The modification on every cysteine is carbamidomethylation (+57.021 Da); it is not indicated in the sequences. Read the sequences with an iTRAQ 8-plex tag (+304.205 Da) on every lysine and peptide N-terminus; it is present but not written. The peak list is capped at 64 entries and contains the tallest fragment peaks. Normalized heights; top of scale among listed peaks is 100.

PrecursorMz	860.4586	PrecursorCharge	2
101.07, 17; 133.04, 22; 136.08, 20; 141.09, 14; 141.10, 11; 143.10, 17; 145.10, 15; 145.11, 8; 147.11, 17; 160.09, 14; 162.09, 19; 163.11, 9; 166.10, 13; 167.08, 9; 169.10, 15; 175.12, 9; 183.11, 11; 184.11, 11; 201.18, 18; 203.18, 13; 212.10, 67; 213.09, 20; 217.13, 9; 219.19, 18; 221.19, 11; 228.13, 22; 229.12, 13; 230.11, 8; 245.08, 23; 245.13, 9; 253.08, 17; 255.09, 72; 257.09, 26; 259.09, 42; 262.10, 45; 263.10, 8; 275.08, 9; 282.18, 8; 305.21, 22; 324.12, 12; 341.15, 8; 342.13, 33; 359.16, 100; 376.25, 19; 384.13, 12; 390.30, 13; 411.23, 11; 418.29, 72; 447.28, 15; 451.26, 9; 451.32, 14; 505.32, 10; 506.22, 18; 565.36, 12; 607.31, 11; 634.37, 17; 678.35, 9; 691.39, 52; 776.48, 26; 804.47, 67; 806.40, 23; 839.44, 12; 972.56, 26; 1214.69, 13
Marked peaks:
- 262.10: y2 +NE
- 359.16: y3 +P
- 506.22: y4 +F
- 418.29: b1 +I
- 505.32: b2 +S
- 634.37: b3 +E
- 691.39: b4 +G
- 804.47: b5 +L
- 972.56: b7 +PA
- 1214.69: b9 +LE
- 245.08: y2-NH3
- 341.15: y3-H2O
- 342.13: y3-NH3
- 390.30: a1
- 776.48: a5
- 282.18: internal LPA
- 411.23: internal PALE
Likeliest peptide: ISEGLPALEFPNE
How sure: confident, 99%
Other possibilities: none found
Monoisotopic mass: 1718.9034 Da; Cleavages seen: 9 of 12; Organism: Homo sapiens; Peptide ends: one end was not made by the enzyme

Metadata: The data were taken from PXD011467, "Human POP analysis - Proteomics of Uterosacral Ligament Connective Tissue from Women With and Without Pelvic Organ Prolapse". The specimen is from Homo sapiens. Sample conditions: material: uterosacral ligament connective tissue. Protease: trypsin. Instrument of acquisition: Q Exactive.